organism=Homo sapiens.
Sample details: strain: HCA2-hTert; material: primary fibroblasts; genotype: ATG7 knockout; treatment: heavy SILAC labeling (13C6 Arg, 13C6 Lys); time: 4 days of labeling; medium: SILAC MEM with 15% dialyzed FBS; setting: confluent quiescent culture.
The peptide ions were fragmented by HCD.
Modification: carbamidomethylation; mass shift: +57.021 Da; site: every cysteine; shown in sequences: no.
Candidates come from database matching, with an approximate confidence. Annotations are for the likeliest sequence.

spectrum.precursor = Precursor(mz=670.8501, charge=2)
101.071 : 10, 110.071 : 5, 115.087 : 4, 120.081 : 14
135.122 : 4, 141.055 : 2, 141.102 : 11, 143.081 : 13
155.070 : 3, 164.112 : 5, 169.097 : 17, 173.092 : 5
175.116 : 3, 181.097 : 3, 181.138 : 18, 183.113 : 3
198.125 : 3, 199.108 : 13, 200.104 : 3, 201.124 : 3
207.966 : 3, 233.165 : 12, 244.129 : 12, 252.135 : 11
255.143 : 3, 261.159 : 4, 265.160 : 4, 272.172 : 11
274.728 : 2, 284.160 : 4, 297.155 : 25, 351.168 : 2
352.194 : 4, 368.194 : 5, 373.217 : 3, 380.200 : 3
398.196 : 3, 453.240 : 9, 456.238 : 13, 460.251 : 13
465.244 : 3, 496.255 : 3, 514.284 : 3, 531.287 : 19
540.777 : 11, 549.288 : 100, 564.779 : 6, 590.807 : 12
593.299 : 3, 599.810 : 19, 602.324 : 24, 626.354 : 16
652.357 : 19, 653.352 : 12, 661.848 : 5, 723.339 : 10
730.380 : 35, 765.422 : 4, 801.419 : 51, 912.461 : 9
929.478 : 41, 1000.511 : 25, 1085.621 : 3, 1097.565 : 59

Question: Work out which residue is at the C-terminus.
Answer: Arginine, R.

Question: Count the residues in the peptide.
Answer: 14 residues in total.

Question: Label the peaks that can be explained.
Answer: y1 = 175.116, y2 = 272.172, y3 = 373.217, y4 = 460.251, y5 = 531.287, y6 = 602.324, y7 = 730.380, y8 = 801.419, y9 = 929.478, y9(2+) = 465.244, y10 = 1000.511, y11 = 1097.565, y11(2+) = 549.288, y12(2+) = 599.810, b2 = 143.081, b3 = 244.129, y2-17 = 255.143, y9-17 = 912.461, y9-18(2+) = 456.238, y11-17(2+) = 540.777, y12-18(2+) = 590.807, b7-18 = 593.299, a2 = 115.087, precursor-18(2+) = 661.848, int(PA-28) = 141.102, int(PA) = 169.097, int(AT) = 173.092, int(TP-18) = 181.097, int(TP) = 199.108, int(AQ) = 200.104, int(PAQ) = 297.155, int(PAQA) = 368.194, imm Q = 101.071

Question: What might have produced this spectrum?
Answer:
- AATPAQAQAASTPR: secure